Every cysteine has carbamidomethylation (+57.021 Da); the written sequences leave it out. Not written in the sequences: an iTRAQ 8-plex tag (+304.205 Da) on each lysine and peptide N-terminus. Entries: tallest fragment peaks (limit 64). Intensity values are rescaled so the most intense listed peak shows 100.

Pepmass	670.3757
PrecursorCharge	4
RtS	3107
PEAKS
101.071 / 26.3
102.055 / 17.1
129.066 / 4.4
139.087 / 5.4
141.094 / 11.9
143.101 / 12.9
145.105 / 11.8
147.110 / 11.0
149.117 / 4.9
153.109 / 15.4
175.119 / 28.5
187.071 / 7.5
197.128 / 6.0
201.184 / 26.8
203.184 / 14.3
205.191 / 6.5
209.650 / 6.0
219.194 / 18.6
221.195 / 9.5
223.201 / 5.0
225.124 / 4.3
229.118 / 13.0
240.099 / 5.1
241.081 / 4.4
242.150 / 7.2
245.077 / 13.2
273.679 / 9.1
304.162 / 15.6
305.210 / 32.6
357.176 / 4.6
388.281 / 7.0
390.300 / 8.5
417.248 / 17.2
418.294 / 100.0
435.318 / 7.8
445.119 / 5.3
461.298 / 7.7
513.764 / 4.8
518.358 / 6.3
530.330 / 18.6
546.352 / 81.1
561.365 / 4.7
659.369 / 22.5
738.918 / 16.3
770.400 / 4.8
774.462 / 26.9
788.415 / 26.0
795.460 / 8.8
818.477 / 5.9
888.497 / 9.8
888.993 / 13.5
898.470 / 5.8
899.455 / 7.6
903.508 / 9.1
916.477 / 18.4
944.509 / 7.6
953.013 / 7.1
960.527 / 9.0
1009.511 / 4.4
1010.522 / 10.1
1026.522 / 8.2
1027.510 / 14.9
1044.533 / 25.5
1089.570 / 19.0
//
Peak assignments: b1 at 418.294, b2 at 546.352, intact tag at 305.210, y1 at 175.119, b4 at 774.462, imm(Q) at 101.071, y6 at 788.415, y8 at 1044.533, y5 at 659.369, b7 at 1089.570, y4 at 530.330, y7 at 916.477, y3 at 417.248, imm(E) at 102.055, y9(2+) at 738.918, y2 at 304.162, y8-17 at 1027.510, y12(2+)+i at 888.993, internal-DE at 245.077, internal-LD at 229.118, y12(2+) at 888.497, b5 at 903.508, b6 at 960.527, y10(2+) at 795.460, a1 at 390.300, y8-18 at 1026.522, y7-17 at 899.455, y13-17(2+) at 944.509, internal-EG at 187.071, internal-QL at 242.150, y13(2+) at 953.013, a2 at 518.358, internal-KQQE at 818.477, y7-18 at 898.470, y6-18 at 770.400, y8-18(2+) at 513.764, internal-KQ at 561.365, internal-QLD at 357.176
Peptide: LQLDEGELKQQEELIER, probability 0.99
PTMs: only the fixed ones
Formula: C102[13C]14H196N30[15N]2O39
Explained intensity: 74%
Bonds covered: 15 of 16
From protein: Polypeptide N-acetylgalactosaminyltransferase (Galnt4, Q3KR95)
Location: 83-99

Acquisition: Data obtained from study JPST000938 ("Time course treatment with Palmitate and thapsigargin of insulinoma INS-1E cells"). Material from Rattus rattus was analysed. Digestion was done with trypsin. Mass spectrometer LTQ Orbitrap Velos, fragmentation HCD.